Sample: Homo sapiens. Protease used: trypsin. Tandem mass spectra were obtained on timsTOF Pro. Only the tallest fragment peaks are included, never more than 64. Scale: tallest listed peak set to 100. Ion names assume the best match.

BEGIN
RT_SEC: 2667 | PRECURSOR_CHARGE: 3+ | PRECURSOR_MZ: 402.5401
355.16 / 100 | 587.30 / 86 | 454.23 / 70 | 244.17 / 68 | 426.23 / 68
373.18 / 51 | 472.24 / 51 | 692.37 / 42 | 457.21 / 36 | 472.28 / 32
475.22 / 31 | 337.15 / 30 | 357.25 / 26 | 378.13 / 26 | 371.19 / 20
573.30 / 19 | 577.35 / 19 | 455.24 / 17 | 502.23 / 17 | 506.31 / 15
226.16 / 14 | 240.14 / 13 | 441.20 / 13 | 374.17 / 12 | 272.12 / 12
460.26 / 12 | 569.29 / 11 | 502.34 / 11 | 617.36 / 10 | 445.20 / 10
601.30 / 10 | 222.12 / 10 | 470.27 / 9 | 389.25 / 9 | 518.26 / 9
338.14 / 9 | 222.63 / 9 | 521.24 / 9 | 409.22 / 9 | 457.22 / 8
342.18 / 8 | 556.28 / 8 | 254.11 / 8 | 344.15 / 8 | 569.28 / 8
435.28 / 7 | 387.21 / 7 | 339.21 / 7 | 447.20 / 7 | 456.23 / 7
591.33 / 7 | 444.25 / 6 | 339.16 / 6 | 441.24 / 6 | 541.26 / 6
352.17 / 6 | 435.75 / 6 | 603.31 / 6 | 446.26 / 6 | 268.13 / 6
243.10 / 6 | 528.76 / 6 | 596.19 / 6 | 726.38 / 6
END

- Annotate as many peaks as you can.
  y2+ +PK = 244.17, y3+ +I = 357.25, y4+ +D = 472.28, y5+ +D = 587.30, b3+ +EKD = 373.18, b4+ +V = 472.24, y2-H2O+ = 226.16, y4-NH3+ = 455.24, y5-H2O+ = 569.29, b2-H2O+ = 240.14, b3-H2O+ = 355.16, b4-H2O+ = 454.23, b5-H2O+ = 601.30, b9-H2O++ = 521.24, DDI internal = 344.15, FDD internal = 378.13, DDIP internal = 441.20

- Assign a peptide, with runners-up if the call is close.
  {"EKDVFDDIPK": 0.99}

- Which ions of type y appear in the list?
  y2, y3, y4 and y5.

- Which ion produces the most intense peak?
  That peak, m/z 355.16, is b3-H2O+: the first 3 residues (EKD), charge 1+ after loss of water.

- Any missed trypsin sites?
  1, namely after K2.

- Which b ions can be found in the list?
  b3 and b4.